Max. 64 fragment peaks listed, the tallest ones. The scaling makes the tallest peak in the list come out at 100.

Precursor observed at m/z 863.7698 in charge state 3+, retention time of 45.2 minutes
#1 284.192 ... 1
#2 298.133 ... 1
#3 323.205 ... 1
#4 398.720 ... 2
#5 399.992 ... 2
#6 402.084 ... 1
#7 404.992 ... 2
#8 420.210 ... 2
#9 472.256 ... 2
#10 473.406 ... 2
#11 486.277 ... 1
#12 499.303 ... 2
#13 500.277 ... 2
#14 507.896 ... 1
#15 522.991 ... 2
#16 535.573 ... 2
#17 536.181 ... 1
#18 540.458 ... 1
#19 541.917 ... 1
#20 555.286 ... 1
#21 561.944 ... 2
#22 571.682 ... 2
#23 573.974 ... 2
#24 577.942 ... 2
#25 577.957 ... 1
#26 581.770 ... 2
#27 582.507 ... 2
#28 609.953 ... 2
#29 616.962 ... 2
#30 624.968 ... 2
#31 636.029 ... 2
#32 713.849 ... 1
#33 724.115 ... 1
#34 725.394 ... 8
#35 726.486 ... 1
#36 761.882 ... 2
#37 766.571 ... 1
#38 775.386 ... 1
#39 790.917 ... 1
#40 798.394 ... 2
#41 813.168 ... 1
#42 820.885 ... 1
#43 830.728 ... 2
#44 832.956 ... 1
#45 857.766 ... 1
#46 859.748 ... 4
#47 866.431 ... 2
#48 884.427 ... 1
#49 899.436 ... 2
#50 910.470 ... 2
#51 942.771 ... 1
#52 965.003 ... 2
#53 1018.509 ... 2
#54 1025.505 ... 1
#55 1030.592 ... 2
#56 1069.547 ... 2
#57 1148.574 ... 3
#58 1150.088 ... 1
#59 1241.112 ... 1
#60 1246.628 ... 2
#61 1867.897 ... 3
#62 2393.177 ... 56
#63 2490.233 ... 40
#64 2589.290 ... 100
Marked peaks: 420.21 y4, 1148.57 y22 2+, 2393.18 y23 +P, 798.39 y23 3+, 2490.23 y24 +P, 555.29 b6, 1069.55 b11, 857.77 precursor-H2O 3+, 2589.29 precursor, 472.26 internal PGGFI
Top candidate: VPPGGFIAMAQPLKDGQVTFDDGTK, probability 0.90
Molecular formula: C116H181N29O36S
Calculated mass: 2588.2945 Da
Precursor error: -2.7 ppm
Explained intensity: 69%
Backbone bonds with an ion: 6 of 24
Measured neutral mass: 2588.288 Da

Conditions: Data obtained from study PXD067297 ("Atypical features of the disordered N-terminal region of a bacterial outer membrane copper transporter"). Taxon: Caulobacter vibrioides NA1000. Conditions of this sample: strain: NA1000; medium: PYE. enzyme=trypsin. The instrument was timsTOF Pro.